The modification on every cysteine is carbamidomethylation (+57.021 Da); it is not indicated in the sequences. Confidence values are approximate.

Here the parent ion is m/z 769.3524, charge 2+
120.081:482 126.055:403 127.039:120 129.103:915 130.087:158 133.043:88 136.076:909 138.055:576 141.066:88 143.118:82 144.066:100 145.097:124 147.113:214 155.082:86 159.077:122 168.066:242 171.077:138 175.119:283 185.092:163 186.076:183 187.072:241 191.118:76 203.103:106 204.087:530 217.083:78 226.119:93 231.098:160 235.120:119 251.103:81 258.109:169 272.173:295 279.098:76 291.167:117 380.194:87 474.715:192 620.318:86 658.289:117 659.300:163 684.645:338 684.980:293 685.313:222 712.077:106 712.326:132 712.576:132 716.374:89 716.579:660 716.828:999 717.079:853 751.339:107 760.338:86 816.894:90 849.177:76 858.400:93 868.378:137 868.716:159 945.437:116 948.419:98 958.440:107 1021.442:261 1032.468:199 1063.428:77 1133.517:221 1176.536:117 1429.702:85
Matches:
1. GEAFTSSTVYCTSK, probability 99%
Formula: C65H100N16O25S
Precursor mass error: +8.9 ppm
Matched intensity: 29%
Cleavages seen: 8 of 13
Explained peaks: 147.113 [y1], 658.289 [y5], 858.400 [y7], 945.437 [y8], 1032.468 [y9], 1133.517 [y10], 187.072 [b2], 258.109 [b3], 129.103 [y1-H2O], 130.087 [y1-NH3], 159.077 [a2], 760.338 [prec-H2O(2+)], 120.081 [immonium F], 133.043 [immonium C(cam)], 136.076 [immonium Y]

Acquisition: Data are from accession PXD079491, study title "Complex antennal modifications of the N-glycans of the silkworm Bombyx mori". The sample originates from Bombyx mori. The study characterises the N-glycome and N-glycoproteome of the silkworm Bombyx mori larvae and pupae, including virus-susceptible and virus-resistant strains, and finds glucuronylated and phosphorylcholine-modified glycans. The deposited run is a HILIC-enriched tryptic glycopeptide sample used to identify which proteins carry these glycans. The sample: extract: HILIC glycopeptide enrichment, trypsin in-solution digest. The sample was digested using trypsin. These are HCD spectra acquired on Q Exactive HF.